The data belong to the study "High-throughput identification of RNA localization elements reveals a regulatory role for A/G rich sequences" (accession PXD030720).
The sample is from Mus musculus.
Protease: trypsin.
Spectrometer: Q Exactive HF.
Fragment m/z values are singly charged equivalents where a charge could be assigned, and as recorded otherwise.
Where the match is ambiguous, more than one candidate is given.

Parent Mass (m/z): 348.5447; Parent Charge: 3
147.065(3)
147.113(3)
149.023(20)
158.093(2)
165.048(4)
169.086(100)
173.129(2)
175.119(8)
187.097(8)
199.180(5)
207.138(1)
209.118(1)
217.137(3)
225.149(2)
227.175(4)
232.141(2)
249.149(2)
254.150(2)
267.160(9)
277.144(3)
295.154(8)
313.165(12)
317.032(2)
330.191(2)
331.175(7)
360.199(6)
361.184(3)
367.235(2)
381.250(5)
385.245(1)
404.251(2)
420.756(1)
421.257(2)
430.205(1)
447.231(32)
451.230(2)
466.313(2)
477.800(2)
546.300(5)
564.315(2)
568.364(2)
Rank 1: LLATVVSGQR
Probability correct: 99%
Alternative assignments: -
Elemental formula: C45H82N14O14
Calculated monoisotopic mass: 1042.6135 Da
Matched intensity: 24%
Backbone bonds with an ion: 5 of 9
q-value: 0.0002
Ions assigned: y1-NH3 (158.093); y1 (175.119); a2 (199.180); b2 (227.175); y3 (360.199); b4-H2O (381.250); internal-LATV (385.245); y4-NH3 (430.205); y4 (447.231); y5 (546.300)